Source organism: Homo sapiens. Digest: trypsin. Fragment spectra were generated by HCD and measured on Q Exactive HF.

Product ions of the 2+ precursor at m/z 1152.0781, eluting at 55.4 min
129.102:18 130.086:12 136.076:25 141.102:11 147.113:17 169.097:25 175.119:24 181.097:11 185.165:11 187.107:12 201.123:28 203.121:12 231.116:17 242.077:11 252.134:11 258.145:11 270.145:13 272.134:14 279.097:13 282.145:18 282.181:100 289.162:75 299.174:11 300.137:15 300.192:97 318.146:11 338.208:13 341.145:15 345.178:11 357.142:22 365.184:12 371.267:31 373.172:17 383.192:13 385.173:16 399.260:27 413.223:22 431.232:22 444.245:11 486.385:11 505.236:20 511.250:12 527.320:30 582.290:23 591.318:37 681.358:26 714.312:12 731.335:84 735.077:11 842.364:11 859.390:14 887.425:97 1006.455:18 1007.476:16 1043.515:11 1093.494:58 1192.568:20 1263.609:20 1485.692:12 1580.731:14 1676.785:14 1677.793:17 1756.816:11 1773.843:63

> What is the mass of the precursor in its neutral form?
Subtract 1.00728 from the m/z and multiply the result by 2: 2302.142 Da.

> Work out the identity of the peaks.
175.119 = y1; 289.162 = y2; 505.236 = y4; 731.335 = y6; 859.390 = y7; 1006.455 = y8; 1093.494 = y9; 1192.568 = y10; 1263.609 = y11; 1676.785 = y15; 1773.843 = y16; 887.425 = y16^2; 187.107 = b2; 300.192 = b3; 399.260 = b4; 272.134 = y2-NH3; 714.312 = y6-NH3; 842.364 = y7-NH3; 1756.816 = y16-NH3; 169.097 = b2-H2O; 282.181 = b3-H2O; 371.267 = a4; 201.123 = SL internal; 203.121 = VM-CO internal; 231.116 = VM internal; 258.145 = AVS internal; 282.145 = PPS internal; 299.174 = QAV internal; 383.192 = PPST internal; 431.232 = SLVM internal; 511.250 = PPSTQ internal; 582.290 = PPSTQA internal; 1677.793 = y15+i

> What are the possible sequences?
VSLVMPPSTQAVSFQPETDNR 0.99

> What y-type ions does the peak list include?
y1, y2, y4, y6, y7, y8, y9, y10, y11, y15 and y16.

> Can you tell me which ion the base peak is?
The identity of the m/z 282.181 peak is b3-H2O: the first 3 residues (VSL), charge 1+ after loss of water.